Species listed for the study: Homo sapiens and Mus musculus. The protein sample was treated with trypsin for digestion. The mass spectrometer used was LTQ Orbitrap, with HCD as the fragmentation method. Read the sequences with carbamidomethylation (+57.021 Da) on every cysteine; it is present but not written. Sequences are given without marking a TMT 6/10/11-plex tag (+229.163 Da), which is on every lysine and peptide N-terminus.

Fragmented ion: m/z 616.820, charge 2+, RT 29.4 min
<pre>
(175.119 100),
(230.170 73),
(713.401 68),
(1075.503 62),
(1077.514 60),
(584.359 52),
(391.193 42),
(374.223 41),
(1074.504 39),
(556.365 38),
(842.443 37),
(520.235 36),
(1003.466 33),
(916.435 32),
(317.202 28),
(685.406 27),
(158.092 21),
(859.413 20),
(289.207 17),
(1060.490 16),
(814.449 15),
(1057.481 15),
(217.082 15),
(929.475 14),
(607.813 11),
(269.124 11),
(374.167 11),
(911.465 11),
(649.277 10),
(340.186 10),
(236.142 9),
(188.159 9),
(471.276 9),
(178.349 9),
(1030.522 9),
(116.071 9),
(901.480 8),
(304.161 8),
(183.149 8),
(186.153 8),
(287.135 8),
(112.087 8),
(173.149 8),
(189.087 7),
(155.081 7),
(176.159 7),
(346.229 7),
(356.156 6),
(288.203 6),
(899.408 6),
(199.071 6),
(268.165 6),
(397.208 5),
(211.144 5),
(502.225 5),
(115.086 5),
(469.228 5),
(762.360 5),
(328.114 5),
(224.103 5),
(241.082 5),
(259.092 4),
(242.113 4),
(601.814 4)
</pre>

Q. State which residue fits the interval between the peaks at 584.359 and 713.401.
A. Peak-to-peak difference 129.042; matches glutamate (E), residue mass 129.043.

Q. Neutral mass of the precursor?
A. Subtract 1.00728 from the m/z and multiply the result by 2: 1231.625 Da.

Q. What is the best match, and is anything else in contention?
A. SGPLEESER (0.99)

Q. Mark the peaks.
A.
  112.09 immonium R-NH3
  155.08 GP internal
  158.09 y1-NH3
  175.12 y1
  183.15 PL-CO internal
  189.09 ES-CO internal
  199.07 ES-H2O internal
  211.14 PL internal
  217.08 ES internal
  230.17 intact tag
  241.08 EE-H2O internal
  259.09 EE internal
  268.17 GPL internal
  287.14 y2-NH3
  289.21 a1
  304.16 y2
  317.20 b1
  340.19 PLE internal
  346.23 a2
  374.17 y3-NH3
  374.22 b2
  391.19 y3
  397.21 GPLE internal
  469.23 PLEE internal
  471.28 b3
  502.23 y4-H2O
  520.24 y4
  556.37 a4
  584.36 b4
  607.81 parent-H2O++
  649.28 y5
  685.41 a5
  713.40 b5
  762.36 y6
  814.45 a6
  842.44 b6
  859.41 y7
  899.41 y8-NH3
  901.48 a7
  911.47 b7-H2O
  916.44 y8
  929.48 b7

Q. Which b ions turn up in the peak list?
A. b1, b2, b3, b4, b5, b6 and b7.

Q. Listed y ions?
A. y1, y2, y3, y4, y5, y6, y7 and y8.

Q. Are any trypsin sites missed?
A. There are none.